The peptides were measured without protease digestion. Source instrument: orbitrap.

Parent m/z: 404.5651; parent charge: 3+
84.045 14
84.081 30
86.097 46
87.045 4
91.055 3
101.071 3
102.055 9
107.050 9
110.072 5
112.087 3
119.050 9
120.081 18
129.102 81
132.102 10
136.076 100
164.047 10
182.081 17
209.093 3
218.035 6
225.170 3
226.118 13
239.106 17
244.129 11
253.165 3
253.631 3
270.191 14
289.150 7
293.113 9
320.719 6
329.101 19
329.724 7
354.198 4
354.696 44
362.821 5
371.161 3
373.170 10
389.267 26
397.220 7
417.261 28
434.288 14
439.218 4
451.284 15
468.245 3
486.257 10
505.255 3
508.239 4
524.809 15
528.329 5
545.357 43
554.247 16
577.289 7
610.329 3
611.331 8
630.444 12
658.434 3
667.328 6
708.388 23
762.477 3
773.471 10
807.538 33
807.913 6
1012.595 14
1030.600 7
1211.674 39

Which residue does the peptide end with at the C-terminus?
Y (tyrosine).

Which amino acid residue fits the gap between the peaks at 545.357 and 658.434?
Measured gap 113.077 versus residue mass 113.084: a match to leucine or isoleucine (L/I).

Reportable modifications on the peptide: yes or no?
No, nothing to report.

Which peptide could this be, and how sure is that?
1. RLFKIDKEY - 0.99

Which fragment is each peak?
immonium E-H2O 84.045 | immonium K-NH3 84.081 | immonium L/I 86.097 | immonium E 102.055 | immonium R-NH3 112.087 | immonium F 120.081 | immonium Y 136.076 | y_1 182.081 | internal-DK 244.129 | b_2-NH3 253.165 | b_2 270.191 | y_2-H2O 293.113 | b_5-H2O^2 320.719 | b_5^2 329.724 | internal-DKE 373.170 | a_3 389.267 | b_3 417.261 | y_3 439.218 | b_7^2 451.284 | internal-IDKE 486.257 | b_4-NH3 528.329 | b_4 545.357 | y_4 554.247 | a_5 630.444 | b_5 658.434 | y_5 667.328 | b_6 773.471 | b_8-H2O 1012.595 | b_8 1030.600 | parent 1211.674

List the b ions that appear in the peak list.
b2, b3, b4, b5, b6, b7 and b8.